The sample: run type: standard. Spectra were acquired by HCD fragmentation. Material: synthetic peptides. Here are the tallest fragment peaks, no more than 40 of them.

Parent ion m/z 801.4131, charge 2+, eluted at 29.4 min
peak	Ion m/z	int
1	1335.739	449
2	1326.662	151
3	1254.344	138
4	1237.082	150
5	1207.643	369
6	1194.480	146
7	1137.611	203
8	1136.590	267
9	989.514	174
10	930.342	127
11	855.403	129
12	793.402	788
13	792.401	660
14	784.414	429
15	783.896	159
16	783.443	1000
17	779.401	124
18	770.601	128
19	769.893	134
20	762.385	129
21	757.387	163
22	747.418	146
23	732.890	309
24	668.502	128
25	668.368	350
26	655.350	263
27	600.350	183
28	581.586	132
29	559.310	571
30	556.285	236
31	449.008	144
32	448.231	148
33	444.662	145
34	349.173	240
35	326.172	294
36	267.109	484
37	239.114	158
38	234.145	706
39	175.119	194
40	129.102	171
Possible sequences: {"HEKAFNQFPNLTR": "very high, 99%"}
Modifications: none; Formula: C72H108N22O20; Calculated mass: 1600.8110 Da; Error: +0.4 ppm; Bonds covered: 9 of 12; Neutral mass: 1600.812 Da
Annotation:
* 792.40 = prec-H2O^2+
* 267.11 = b2
* 1335.74 = y11
* 1207.64 = y10
* 668.37 = y11^2+
* 732.89 = y12^2+
* 1136.59 = y9
* 175.12 = y1
* 600.35 = y5
* 989.51 = y8
* 239.11 = a2
* 1326.66 = b11
* 448.23 = b4-H2O
* 747.42 = y6
* 855.40 = b7